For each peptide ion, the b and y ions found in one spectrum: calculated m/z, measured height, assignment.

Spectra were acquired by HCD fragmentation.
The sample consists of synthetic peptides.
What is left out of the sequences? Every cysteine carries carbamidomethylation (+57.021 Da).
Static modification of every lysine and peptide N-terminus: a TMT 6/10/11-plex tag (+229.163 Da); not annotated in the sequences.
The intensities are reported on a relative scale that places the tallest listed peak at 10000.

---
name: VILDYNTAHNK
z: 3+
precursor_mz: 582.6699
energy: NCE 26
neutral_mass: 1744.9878
mzs: [314.192, 329.239, 349.711, 376.276, 400.235, 442.323, 457.256, 490.319, 538.788, 555.407, 596.301, 627.378, 628.845, 652.843, 670.434, 685.867, 698.415, 709.385, 799.462, 833.497, 913.505, 947.540, 1048.588, 1076.569, 1119.625]
intensities: [10000, 800, 2400, 2900, 2300, 900, 900, 9702, 8101, 1200, 300, 8501, 3501, 800, 8198, 2100, 2100, 1500, 800, 2600, 200, 2300, 1700, 200, 3899]
ann: ["y3^2", "b1", "y4^2", "y1", "y5^2", "b2", "y6^2", "y2", "y7^2", "b3", "y8^2", "y3", "b9^2", "y9^2", "b4", "b10^2", "y4", "y10^2", "y5", "b5", "y6", "b6", "b7", "y7", "b8"]

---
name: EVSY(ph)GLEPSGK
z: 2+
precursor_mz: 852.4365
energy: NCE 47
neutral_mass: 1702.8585
mzs: [359.213, 376.276, 433.297, 458.281, 520.329, 545.313, 617.382, 746.425, 788.343, 845.364, 916.530, 958.448, 1087.491]
intensities: [10000, 1400, 1700, 2700, 800, 2000, 3401, 300, 400, 900, 200, 200, 100]
ann: ["b1", "y1", "y2", "b2", "y3", "b3", "y4", "y5", "b4", "b5", "y7", "b6", "b7"]

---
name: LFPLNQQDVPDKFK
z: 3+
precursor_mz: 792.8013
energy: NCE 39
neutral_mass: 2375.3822
mzs: [343.254, 376.276, 440.805, 490.323, 498.318, 523.344, 546.845, 587.375, 596.379, 653.892, 700.460, 717.922, 781.951, 814.502, 838.972, 880.602, 895.514, 927.530, 942.561, 944.041, 995.629, 1017.575, 1070.620, 1092.682, 1185.646, 1191.750, 1284.715, 1306.777]
intensities: [8301, 1899, 5200, 10000, 200, 1400, 4700, 700, 4199, 400, 2400, 400, 200, 1500, 400, 1600, 200, 100, 500, 1000, 300, 300, 200, 3101, 1100, 400, 300, 300]
ann: ["b1", "y1", "y3^2", "b2", "y4^2", "y2", "y5^2", "b3", "y6^2", "y7^2", "b4", "y8^2", "y9^2", "b5", "y10^2", "y3", "y11^2", "b12^2", "b6", "y12^2", "y4", "y13^2", "b7", "y5", "b8", "y6", "b9", "y7"]

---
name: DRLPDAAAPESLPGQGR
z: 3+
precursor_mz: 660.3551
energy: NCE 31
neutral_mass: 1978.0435
mzs: [175.119, 251.153, 257.640, 307.695, 345.197, 413.735, 417.220, 449.253, 470.746, 484.772, 514.273, 520.290, 568.817, 627.357, 633.338, 676.854, 714.389, 733.396, 810.433, 817.934, 826.462, 843.432, 874.462, 897.499, 902.973, 940.485, 968.536, 1039.573, 1082.559, 1153.596, 1352.701, 1365.676, 1465.785]
intensities: [500, 500, 600, 100, 200, 10000, 300, 1100, 4600, 3301, 5498, 9199, 900, 900, 2900, 3301, 3101, 3501, 300, 600, 400, 1400, 400, 200, 400, 7100, 1000, 3000, 500, 3501, 200, 300, 200]
ann: ["y1", "b2^2", "y5^2", "b3^2", "b1", "b5^2", "y4", "b6^2", "y9^2", "b7^2", "y5", "b8^2", "b9^2", "y6", "b10^2", "b11^2", "y7", "b12^2", "b14^2", "y16^2", "b5", "y8", "b15^2", "b6", "b16^2", "y9", "b7", "b8", "y11", "y12", "b11", "y14", "b12"]

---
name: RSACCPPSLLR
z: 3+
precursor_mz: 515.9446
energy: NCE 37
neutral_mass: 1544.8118
mzs: [175.119, 193.639, 237.155, 272.674, 288.203, 293.190, 341.716, 352.689, 386.271, 401.287, 421.731, 432.705, 473.303, 481.231, 488.319, 529.757, 544.340, 573.273, 585.372, 629.815, 682.425, 686.357, 704.371, 842.455, 864.402, 1002.486, 1073.523, 1145.539, 1160.555, 1258.623]
intensities: [7598, 700, 800, 600, 300, 800, 3201, 1400, 200, 500, 200, 5098, 100, 2700, 1700, 1000, 900, 8501, 9102, 3799, 10000, 1400, 500, 1700, 600, 400, 700, 400, 300, 200]
ann: ["y1", "b1^2", "b2^2", "b3^2", "y2", "y5^2", "y6^2", "b4^2", "b1", "y3", "y7^2", "b5^2", "b2", "b6^2", "y4", "b7^2", "b3", "b8^2", "y5", "b9^2", "y6", "b10^2", "b4", "y7", "b5", "y8", "y9", "b8", "y10", "b9"]

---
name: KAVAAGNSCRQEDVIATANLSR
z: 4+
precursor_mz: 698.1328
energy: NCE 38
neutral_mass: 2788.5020
mzs: [175.119, 262.151, 294.218, 329.736, 375.235, 379.270, 414.789, 450.308, 478.818, 489.278, 491.950, 535.840, 560.315, 577.651, 579.356, 587.428, 615.993, 649.016, 658.465, 659.371, 661.363, 686.710, 710.389, 732.400, 737.422, 744.072, 757.534, 845.484, 872.471, 923.486, 944.552, 945.958, 973.020, 981.477, 1016.995, 1029.562, 1059.579, 1065.081, 1066.529, 1102.048, 1188.622, 1316.680]
intensities: [3713, 857, 2000, 3713, 286, 4285, 2571, 1143, 857, 857, 1143, 1714, 1428, 857, 1428, 571, 10000, 2856, 286, 857, 2285, 2285, 1714, 3428, 571, 286, 286, 2285, 571, 2285, 3428, 286, 1143, 571, 1428, 571, 857, 286, 571, 857, 286, 571]
ann: ["y1", "y2", "b1^2", "b2^2", "y3", "b3^2", "b4^2", "b5^2", "b6^2", "y4", "b10^3", "b7^2", "y5", "b12^3", "b8^2", "b1", "b13^3", "b14^3", "b2", "b9^2", "y6", "b15^3", "b16^3", "y7", "b10^2", "b17^3", "b3", "y8", "b21^3", "b13^2", "y9", "y17^2", "b14^2", "y18^2", "y19^2", "b15^2", "y10", "b16^2", "y20^2", "y21^2", "y11", "y12"]

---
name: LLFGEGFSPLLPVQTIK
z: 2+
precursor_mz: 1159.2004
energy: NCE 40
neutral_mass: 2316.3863
mzs: [343.254, 376.276, 456.338, 489.360, 590.407, 603.407, 660.428, 718.466, 789.471, 817.534, 846.492, 914.587, 993.561, 1027.671, 1080.593, 1140.755, 1177.646, 1237.808, 1290.729, 1324.840, 1403.814, 1471.909, 1528.930, 1599.935, 1714.994, 1862.062]
intensities: [8198, 6299, 7202, 2400, 3101, 3701, 2300, 2700, 3799, 500, 3999, 10000, 3999, 1500, 5801, 200, 500, 1801, 3701, 600, 2200, 200, 300, 200, 200, 200]
ann: ["b1", "y1", "b2", "y2", "y3", "b3", "b4", "y4", "b5", "y5", "b6", "y6", "b7", "y7", "b8", "y8", "b9", "y9", "b10", "y10", "b11", "y11", "y12", "b13", "y14", "y15"]

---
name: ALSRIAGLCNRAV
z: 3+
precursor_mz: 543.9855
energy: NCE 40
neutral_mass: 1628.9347
mzs: [118.086, 189.123, 301.207, 329.216, 345.224, 385.758, 414.291, 421.276, 449.787, 459.267, 501.323, 506.329, 586.345, 608.833, 619.298, 643.366, 665.375, 732.382, 789.404, 860.441, 973.525]
intensities: [2354, 1765, 5293, 9414, 1177, 588, 7646, 1177, 5884, 2942, 4119, 10000, 5293, 1177, 6470, 5884, 1765, 2354, 9414, 8823, 3530]
ann: ["y1", "y2", "b1", "b4^2", "y3", "b5^2", "b2", "b6^2", "b7^2", "y4", "b3", "b8^2", "b9^2", "y11^2", "y5", "b10^2", "y12^2", "y6", "y7", "y8", "y9"]

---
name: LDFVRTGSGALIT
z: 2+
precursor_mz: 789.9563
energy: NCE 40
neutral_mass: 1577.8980
mzs: [120.066, 233.150, 343.254, 417.271, 458.281, 481.287, 487.785, 509.798, 553.314, 581.825, 605.350, 617.343, 618.346, 673.885, 704.418, 730.427, 860.519, 875.495, 974.563, 1121.631, 1162.642, 1233.679, 1236.658, 1346.763]
intensities: [700, 1700, 3301, 100, 10000, 300, 100, 300, 500, 3101, 4099, 7500, 1500, 4900, 3601, 800, 300, 300, 900, 2500, 1100, 1500, 900, 700]
ann: ["y1", "y2", "b1", "y4", "b2", "b6^2", "y10^2", "b7^2", "b8^2", "b9^2", "b3", "b10^2", "y7", "b11^2", "b4", "b12^2", "b5", "y9", "y10", "y11", "b9", "b10", "y12", "b11"]

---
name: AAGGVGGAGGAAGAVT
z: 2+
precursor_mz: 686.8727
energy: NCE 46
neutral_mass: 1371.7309
mzs: [120.066, 219.134, 301.207, 372.244, 429.266, 486.287, 585.356, 642.377, 699.399, 770.436, 827.457, 884.479, 955.516, 1026.553, 1083.574]
intensities: [230, 460, 1379, 1264, 920, 4254, 4254, 2758, 10000, 1724, 1264, 2758, 690, 230, 230]
ann: ["y1", "y2", "b1", "b2", "b3", "b4", "b5", "b6", "b7", "b8", "b9", "b10", "b11", "b12", "b13"]

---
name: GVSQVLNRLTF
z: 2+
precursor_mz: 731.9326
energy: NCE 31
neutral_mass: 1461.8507
mzs: [166.086, 267.134, 287.192, 386.260, 473.292, 536.319, 542.327, 598.869, 601.351, 649.393, 650.362, 700.419, 763.446, 813.503, 862.515, 927.546, 990.573, 1077.605, 1176.674]
intensities: [500, 1899, 2100, 3301, 1200, 1000, 10000, 3701, 4099, 8101, 1500, 8701, 2300, 6201, 2000, 2400, 1400, 6899, 2000]
ann: ["y1", "y2", "b1", "b2", "b3", "y4", "b8^2", "b9^2", "b4", "b10^2", "y5", "b5", "y6", "b6", "y7", "b7", "y8", "y9", "y10"]

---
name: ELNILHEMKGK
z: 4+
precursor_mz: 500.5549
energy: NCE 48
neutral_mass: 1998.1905
mzs: [359.213, 376.276, 395.781, 433.297, 461.301, 472.297, 525.823, 586.340, 594.352, 699.424, 764.458, 812.508]
intensities: [5200, 500, 200, 1400, 800, 4500, 700, 10000, 300, 1700, 700, 400]
ann: ["b1", "y1", "y3^2", "y2", "y4^2", "b2", "y5^2", "b3", "y6^2", "b4", "y9^2", "b5"]